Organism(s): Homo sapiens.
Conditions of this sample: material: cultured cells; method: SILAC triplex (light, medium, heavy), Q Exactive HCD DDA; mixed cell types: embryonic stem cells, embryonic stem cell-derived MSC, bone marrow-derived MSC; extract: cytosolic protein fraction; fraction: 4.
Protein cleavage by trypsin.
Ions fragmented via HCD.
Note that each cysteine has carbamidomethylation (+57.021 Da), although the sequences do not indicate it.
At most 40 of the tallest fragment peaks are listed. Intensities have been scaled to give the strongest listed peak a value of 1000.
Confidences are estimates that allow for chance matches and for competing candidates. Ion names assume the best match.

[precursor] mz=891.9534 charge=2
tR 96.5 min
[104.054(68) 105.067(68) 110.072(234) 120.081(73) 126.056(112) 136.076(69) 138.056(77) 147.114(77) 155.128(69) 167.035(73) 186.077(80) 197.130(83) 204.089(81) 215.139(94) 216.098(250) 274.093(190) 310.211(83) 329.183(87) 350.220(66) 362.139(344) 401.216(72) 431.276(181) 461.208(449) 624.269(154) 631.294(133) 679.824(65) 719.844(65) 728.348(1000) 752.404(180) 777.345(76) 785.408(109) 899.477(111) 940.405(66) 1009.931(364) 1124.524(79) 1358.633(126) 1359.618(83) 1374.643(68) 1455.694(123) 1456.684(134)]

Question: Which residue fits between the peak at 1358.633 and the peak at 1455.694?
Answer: Gap: 97.061 | Match: proline (P) | Residue mass: 97.053

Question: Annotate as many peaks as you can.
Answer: y1 (147.11), y8 (777.35), y9 (940.41), y11 (1124.52), y12 2+ (631.29), y13 (1358.63), y13 2+ (679.82), y14 (1455.69), y14 2+ (728.35), b2 (215.14), y14-NH3 2+ (719.84), b2-H2O (197.13), b3-H2O (310.21), int GTG (216.10), immonium H (110.07), immonium Y (136.08)

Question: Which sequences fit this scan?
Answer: ITIPPHLAYGENGTGDK (confidence 99%)

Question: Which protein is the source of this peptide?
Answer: Peptidyl-prolyl cis-trans isomerase FKBP10 (FKBP10, Q96AY3), residues 341 to 357.

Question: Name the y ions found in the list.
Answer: y1, y8, y9, y11, y12, y13 and y14.

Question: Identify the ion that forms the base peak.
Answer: The ion y14 2+ gives the peak at m/z 728.348; it corresponds to the last 14 residues (PPHLAYGENGTGDK), charge 2+.

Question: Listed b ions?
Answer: b2.